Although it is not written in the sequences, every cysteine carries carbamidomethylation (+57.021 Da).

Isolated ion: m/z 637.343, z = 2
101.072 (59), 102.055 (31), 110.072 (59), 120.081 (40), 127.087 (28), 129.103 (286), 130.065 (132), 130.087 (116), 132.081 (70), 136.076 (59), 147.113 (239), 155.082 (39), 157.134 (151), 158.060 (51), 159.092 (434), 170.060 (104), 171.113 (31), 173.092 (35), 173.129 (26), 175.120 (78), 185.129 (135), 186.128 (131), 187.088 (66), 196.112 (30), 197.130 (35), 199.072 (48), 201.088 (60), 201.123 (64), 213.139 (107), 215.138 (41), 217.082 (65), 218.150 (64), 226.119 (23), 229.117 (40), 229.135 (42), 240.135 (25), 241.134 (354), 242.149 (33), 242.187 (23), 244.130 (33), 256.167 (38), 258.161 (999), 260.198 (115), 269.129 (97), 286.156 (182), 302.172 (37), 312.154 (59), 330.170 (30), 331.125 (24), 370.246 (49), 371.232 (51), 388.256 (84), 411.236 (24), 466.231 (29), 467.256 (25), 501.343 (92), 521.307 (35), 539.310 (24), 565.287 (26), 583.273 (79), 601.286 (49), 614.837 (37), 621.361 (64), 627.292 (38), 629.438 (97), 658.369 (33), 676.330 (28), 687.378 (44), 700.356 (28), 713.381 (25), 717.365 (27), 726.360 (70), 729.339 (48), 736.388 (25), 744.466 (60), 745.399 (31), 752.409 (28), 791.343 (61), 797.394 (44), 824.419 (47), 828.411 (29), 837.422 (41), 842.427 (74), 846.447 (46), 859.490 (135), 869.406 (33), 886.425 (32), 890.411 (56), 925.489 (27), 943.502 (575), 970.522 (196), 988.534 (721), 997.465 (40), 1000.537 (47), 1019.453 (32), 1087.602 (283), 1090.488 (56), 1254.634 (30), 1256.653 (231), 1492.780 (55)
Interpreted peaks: imm. Q at 101.072, imm. E at 102.055, y1-H2O at 129.103, y1-NH3 at 130.087, y1 at 147.113, imm. W at 159.092, VE-CO internal at 201.123, VE internal at 229.117, LQ internal at 242.149, y2-H2O at 242.187, DK internal at 244.130, a2 at 258.161, y2 at 260.198, b2 at 286.156, y3-H2O at 370.246, y3-NH3 at 371.232, y3 at 388.256, y4 at 501.343, y5 at 629.438, y6 at 744.466, y7 at 859.490, b7-NH3 at 869.406, b7 at 886.425, y8-H2O at 970.522, y8 at 988.534, b8-NH3 at 997.465, y9 at 1087.602
Top candidate: WVEDDKLQLK, probability 99%
Chemical formula: C58H92N14O18 | Calculated mass: 1272.6714 Da | Matched intensity: 49% | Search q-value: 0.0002 | Order taken from the database: none

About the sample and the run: The sample material stems from Sordaria macrospora. The sample: material: mycelium; medium: Sordaria Westergaard's medium with 50 nM biotin and 40 mg/L arginine; time: 4 days growth; treatment: biotin boost 10 µM, 30 min; extract: biotin affinity purification (Strep-Tactin). The proteins had been digested by trypsin. Acquired on Q Exactive HF. The software merged each recognised isotope cluster into one peak at charge 1.